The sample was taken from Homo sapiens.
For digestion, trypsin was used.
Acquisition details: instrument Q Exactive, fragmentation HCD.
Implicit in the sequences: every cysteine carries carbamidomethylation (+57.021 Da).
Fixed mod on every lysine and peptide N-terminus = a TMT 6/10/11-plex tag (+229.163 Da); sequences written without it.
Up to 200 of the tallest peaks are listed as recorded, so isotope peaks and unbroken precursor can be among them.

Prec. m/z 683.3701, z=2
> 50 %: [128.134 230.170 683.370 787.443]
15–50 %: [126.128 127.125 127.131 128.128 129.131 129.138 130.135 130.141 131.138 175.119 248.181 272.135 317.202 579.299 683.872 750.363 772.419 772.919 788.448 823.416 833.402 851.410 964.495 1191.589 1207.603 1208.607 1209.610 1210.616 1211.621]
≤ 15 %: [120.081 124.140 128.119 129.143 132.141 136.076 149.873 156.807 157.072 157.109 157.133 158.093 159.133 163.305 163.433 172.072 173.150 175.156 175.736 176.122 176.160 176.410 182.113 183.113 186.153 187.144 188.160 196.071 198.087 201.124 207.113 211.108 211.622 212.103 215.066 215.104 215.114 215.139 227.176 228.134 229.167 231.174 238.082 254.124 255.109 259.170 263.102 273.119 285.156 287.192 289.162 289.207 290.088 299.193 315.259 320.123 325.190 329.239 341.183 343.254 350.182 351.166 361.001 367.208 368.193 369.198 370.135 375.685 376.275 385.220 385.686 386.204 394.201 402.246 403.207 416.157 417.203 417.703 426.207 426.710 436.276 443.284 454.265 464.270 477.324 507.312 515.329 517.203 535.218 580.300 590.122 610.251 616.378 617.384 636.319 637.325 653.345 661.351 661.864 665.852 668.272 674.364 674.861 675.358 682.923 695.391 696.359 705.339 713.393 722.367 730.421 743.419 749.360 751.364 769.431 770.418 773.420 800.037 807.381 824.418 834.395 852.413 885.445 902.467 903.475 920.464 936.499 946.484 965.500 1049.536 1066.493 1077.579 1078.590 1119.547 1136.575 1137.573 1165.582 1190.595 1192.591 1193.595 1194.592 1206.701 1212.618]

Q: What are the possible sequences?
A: SFDGNTLLNR - confident, 99%

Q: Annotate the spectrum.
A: y_1 175.119 | y_2 289.162 | y_3 402.246 | y_4 515.329 | y_5 616.378 | y_6 730.421 | y_7 787.443 | y_8 902.467 | y_9 1049.536 | b_1 317.202 | b_2 464.270 | b_3 579.299 | b_4 636.319 | b_5 750.363 | b_6 851.410 | b_7 964.495 | b_8 1077.579 | y_1-18 157.109 | y_1-17 158.093 | y_2-17 272.135 | y_3-17 385.220 | y_6-17 713.393 | y_7-18 769.431 | y_7-17 770.418 | y_8-17 885.445 | b_6-18 833.402 | b_7-18 946.484 | a_1 289.207 | a_2 436.276 | a_5 722.367 | a_6 823.416 | a_7 936.499 | prec-18^2 674.364 | prec^2 683.370 | int(GN) 172.072 | int(TL-28) 187.144 | int(TL) 215.139 | int(LL) 227.176 | int(LN) 228.134 | int(GNT-18) 255.109 | int(FD) 263.102 | int(GNT) 273.119 | int(FDG) 320.123 | int(GNTL) 386.204 | Imm-F 120.081 | cleaved tag 230.170 | reporter ion 126.128 | reporter ion 127.125 | reporter ion 127.131 | reporter ion 128.128 | reporter ion 128.134 | reporter ion 129.131 | reporter ion 129.138 | reporter ion 129.143 | reporter ion 130.135 | reporter ion 130.141 | reporter ion 131.138 | reporter ion 13C 132.141 | y_1 13C 176.122 | cleaved tag 13C 231.174 | b_3 13C 580.300 | y_5 13C 617.384 | b_4 13C 637.325 | prec-18^2 13C 674.861 | prec-18^2 13C2 675.358 | prec^2 13C 683.872 | b_5 13C 751.364 | y_7 13C 788.448 | a_6 13C 824.418 | b_6 13C 852.413 | y_8 13C 903.475 | b_7 13C 965.500 | b_8 13C 1078.590

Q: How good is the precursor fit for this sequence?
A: The calculated m/z comes out at 683.3698, for an error of +0.4 ppm.

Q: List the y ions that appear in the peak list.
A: y1, y2, y3, y4, y5, y6, y7, y8 and y9.

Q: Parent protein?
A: Tyrosine-protein phosphatase non-receptor type 12 (PTPN12, Q05209), residues 449 to 458.

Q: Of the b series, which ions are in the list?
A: b1, b2, b3, b4, b5, b6, b7 and b8.